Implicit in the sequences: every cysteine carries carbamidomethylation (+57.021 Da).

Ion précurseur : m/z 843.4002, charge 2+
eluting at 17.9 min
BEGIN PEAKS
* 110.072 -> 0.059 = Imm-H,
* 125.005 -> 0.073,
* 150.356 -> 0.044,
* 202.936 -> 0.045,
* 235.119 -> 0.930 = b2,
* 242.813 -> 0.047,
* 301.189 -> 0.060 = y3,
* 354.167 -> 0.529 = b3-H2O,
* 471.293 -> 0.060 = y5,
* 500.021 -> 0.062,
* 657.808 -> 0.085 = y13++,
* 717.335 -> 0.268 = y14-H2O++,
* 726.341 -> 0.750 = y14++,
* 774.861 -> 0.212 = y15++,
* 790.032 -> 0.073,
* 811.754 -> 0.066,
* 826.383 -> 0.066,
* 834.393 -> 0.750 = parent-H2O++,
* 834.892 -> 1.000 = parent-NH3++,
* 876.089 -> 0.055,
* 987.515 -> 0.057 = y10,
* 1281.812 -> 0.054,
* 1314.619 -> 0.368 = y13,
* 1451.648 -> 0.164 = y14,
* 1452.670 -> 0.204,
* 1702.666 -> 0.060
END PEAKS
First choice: HPHPDDSGKEDGLGPK
Confidence: 90%
PTMs: none
Molecular formula: C71H108N22O26
Explained intensity: 86%
Cleavages seen: 6 of 15
Taxon: Homo sapiens
Measured neutral mass: 1684.786 Da
Order taken from the database: P4-D6, S7-D11, G12-L13, G14-K16

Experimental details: The sample comes from Homo sapiens. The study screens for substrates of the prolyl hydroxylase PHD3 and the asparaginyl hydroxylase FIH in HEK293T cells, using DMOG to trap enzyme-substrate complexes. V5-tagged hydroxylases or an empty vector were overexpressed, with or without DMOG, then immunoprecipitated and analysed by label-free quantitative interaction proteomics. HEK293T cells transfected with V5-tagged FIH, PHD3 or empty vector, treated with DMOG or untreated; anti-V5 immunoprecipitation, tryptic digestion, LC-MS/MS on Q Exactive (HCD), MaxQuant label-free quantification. Sample conditions: strain: HEK293T; medium: DMEM with 10% fetal calf serum and 2 mM glutamine; method: Q Exactive, HCD, label-free. Proteins were cut into peptides with trypsin. Spectra were acquired by HCD fragmentation.